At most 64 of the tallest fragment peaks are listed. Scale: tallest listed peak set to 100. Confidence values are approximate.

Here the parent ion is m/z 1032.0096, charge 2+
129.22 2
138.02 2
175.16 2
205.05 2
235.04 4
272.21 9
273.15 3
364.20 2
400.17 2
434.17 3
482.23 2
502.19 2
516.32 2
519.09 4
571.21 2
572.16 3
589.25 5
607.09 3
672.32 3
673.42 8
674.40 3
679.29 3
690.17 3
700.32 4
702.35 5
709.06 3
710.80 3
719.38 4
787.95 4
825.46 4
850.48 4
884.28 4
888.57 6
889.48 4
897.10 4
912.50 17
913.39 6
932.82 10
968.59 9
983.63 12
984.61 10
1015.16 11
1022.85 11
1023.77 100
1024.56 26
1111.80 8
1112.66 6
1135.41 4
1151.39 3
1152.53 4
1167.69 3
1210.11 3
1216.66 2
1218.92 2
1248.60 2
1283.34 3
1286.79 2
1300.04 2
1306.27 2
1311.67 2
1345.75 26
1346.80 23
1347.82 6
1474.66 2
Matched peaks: 175.16: y1 | 272.21: y2 | 502.19: y4 | 702.35: y6 | 912.50: y8 | 983.63: y9 | 1345.75: y12 | 673.42: y12²⁺ | 932.82: y18²⁺ | 1151.39: b12 | 1248.60: b13 | 572.16: b7-NH3 | 700.32: b8-H2O | 1022.85: parent-H2O²⁺ | 913.39: y8 M+1 | 1346.80: y12 M+1
Peptide call: QASGSSAEPHQAPLLSTEPR
Match confidence: 0.99
Mods: none; Monoisotopic mass: 2062.0079 Da; Mass error: -1.6 ppm; Cleavages seen: 9 of 19; From protein: LIM domain only 7 (Lmo7, A0AAQ4VMW3); Location: 829-848; Organism: Mus musculus

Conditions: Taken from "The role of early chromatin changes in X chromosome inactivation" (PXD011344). The sample originates from Mus musculus. Protease for the digest: trypsin. The mass spectrometer used was Orbitrap Fusion, with HCD as the fragmentation method. Expect fragment mass errors of up to 0.5 m/z.